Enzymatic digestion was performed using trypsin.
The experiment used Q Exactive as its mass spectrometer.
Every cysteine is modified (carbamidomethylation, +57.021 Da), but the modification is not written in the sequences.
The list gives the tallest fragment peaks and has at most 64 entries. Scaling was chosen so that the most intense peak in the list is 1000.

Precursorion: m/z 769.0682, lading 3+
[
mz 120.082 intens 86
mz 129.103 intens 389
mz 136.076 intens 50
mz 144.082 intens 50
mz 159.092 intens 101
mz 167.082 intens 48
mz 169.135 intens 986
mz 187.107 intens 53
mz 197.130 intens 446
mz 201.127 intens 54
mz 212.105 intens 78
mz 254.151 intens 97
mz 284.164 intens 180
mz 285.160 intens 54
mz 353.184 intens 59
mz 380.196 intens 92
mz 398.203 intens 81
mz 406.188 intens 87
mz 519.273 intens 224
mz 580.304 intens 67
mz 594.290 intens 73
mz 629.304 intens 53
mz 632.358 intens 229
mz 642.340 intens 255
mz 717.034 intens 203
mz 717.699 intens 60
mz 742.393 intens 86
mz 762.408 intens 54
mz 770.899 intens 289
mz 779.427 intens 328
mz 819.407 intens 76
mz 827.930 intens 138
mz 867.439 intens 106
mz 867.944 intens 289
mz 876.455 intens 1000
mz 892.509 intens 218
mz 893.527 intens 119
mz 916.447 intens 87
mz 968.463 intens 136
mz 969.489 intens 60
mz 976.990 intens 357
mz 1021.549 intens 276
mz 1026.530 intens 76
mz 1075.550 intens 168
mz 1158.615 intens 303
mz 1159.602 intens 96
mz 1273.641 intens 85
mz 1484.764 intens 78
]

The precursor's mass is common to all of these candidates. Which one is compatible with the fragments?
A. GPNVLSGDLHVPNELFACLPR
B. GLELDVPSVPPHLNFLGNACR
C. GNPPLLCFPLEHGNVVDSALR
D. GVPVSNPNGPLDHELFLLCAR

Answer: D

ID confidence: almost certain, 99%
Identified fragments: 406.188 [y3], 519.273 [y4], 632.358 [y5], 779.427 [y6], 892.509 [y7], 1021.549 [y8], 1158.615 [y9], 1273.641 [y10], 742.393 [y12++], 770.899 [y13++], 827.930 [y14++], 876.455 [y15++], 976.990 [y17++], 1026.530 [y18++], 717.034 [y19+++], 254.151 [b3], 819.407 [y14-NH3++], 867.439 [y15-H2O++], 867.944 [y15-NH3++], 129.103 [a2], 169.135 [int(VP-CO)], 187.107 [int(VS)], 197.130 [int(VP)], 212.105 [int(NP)], 284.164 [int(PVS)], 380.196 [int(HEL)], 398.203 [int(PVSN)], 594.290 [int(PNGPLD)], 120.082 [immonium F]